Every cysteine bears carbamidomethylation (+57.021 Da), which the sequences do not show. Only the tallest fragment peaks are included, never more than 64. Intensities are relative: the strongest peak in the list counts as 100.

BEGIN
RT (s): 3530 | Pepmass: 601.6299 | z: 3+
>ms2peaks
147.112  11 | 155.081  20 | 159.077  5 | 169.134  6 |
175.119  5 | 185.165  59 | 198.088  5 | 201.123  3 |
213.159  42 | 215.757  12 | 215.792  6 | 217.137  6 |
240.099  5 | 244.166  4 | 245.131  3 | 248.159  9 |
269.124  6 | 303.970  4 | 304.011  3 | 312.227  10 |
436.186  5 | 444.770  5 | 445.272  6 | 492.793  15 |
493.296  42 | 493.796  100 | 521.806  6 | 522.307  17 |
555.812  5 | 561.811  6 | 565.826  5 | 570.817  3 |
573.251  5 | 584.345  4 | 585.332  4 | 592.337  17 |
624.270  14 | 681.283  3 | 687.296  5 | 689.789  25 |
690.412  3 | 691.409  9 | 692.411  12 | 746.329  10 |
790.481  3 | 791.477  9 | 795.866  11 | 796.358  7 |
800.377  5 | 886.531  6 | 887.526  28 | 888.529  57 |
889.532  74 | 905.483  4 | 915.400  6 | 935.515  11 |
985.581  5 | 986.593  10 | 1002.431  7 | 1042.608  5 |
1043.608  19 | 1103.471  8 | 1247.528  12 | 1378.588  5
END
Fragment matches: 147.112 y(1) +K, 436.186 y(3) +CE, 573.251 y(4) +H, 687.296 y(5) +N, 800.377 y(6) +L, 915.400 y(7) +D, 1002.431 y(8) +S, 1103.471 y(9) +T, 1247.528 y(11) +GS, 624.270 y(11) 2+, 1378.588 y(12) +M, 689.789 y(12) 2+, 746.329 y(13) 2+ +L, 795.866 y(14) 2+ +V, 213.159 b(2) +VI, 312.227 b(3) +V, 681.283 y(12)-NH3 2+, 185.165 a(2)
Possible peptides: {"VIVLMGSTSDLNHCEK": "very strong, 99%"}
PTMs: only the fixed ones | Calculated monoisotopic mass: 1801.8703 Da | Precursor error: -1.3 ppm | Matched intensity: 29% | Backbone bonds with an ion: 12 of 15 | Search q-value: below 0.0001 | Protein's organism: Bos taurus | Observed mass: 1801.868 Da | Order not fixed by the main ion series: V1-I2, G6-S7, C14-E15

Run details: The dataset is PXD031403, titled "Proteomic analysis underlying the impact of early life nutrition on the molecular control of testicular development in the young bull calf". Sample from Bos taurus. The sample: material: testes parenchyma. The enzyme used for digestion was trypsin. How were the spectra acquired? On Q Exactive, using HCD.